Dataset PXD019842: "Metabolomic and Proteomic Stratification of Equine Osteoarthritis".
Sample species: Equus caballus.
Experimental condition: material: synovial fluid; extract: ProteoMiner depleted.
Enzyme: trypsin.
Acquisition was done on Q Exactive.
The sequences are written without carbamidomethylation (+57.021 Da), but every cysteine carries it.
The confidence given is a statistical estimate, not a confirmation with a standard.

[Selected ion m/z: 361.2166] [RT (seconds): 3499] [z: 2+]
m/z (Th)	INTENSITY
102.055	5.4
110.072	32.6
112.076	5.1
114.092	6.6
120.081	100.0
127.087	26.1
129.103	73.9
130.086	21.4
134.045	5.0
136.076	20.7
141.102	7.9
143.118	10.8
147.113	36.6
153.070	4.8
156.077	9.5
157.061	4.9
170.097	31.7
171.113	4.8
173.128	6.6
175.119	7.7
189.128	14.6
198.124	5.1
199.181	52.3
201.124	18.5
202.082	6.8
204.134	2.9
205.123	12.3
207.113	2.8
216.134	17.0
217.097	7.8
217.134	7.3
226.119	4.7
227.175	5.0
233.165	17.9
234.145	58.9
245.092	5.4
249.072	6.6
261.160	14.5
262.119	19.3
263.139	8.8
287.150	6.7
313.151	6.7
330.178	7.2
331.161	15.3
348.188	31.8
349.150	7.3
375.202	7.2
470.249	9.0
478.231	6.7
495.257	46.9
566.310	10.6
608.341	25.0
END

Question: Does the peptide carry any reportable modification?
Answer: No, none to report.

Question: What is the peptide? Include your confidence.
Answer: LLFSGGK
ID confidence: near certain, 99%
Lower-ranked matches: -

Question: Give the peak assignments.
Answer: {"Imm-F": 120.081, "y1-H2O": 129.103, "a2": 199.181, "y5": 495.257, "y1": 147.113, "y4": 348.188, "y6": 608.341, "y1-NH3": 130.086, "internal LF-CO": 233.165, "y4-NH3": 331.161, "internal LF": 261.160, "internal FSGG": 349.150, "y4-H2O": 330.178, "internal SGG": 202.082, "y5-NH3": 478.231, "b2": 227.175, "y2": 204.134}

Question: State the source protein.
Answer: Basement membrane-specific heparan sulfate proteoglycan core protein (HSPG2, F7DMY7), residues 4000 to 4006.

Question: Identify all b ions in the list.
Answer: b2.